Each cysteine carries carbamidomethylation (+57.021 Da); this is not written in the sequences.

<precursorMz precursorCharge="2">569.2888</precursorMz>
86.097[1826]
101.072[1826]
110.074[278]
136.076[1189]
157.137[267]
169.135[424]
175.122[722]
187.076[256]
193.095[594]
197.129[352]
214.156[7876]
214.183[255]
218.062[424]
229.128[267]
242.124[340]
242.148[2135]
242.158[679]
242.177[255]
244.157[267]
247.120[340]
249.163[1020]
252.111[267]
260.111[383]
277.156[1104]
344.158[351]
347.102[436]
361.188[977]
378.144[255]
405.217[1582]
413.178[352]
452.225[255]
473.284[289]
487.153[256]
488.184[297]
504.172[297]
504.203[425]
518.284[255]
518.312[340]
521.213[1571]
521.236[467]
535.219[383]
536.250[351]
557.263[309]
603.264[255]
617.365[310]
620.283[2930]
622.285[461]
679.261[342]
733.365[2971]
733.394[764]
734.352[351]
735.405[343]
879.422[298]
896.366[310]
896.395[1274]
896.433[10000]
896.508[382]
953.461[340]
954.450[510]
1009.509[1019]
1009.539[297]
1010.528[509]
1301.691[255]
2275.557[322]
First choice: QIYLTNEEK (prob. 0.35); or QILYTNEEK (prob. 0.25)
Precursor neutral mass: 1136.563 Da
Annotated peaks (first sequence):
- imm L/I, 86.097
- a1, 101.072
- imm Y, 136.076
- a2, 214.156
- b2, 242.148
- b3, 405.217
- b4, 518.284
- y5-NH3, 603.264
- y5, 620.283
- y6, 733.365
- b6, 733.394
- y7, 896.433
- y8, 1009.509

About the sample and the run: The biological source of the sample is Schistosoma haematobium. Adult/egg ES from 72 h serum-free Basch culture, tegument by freeze/thaw/vortex, SEA by urea/SDS lysis; OFFGEL fractionation (24 fractions) or in-solution trypsin digest; C18 nanoLC, TripleTOF 5600 DDA (IDA, top 20). The sample: run type: fraction series; strain: Egyptian strain; extract: OFFGEL fraction, trypsin digest; fraction: 8. Protease for the digest: trypsin. Mass spectrometer: TripleTOF 5600.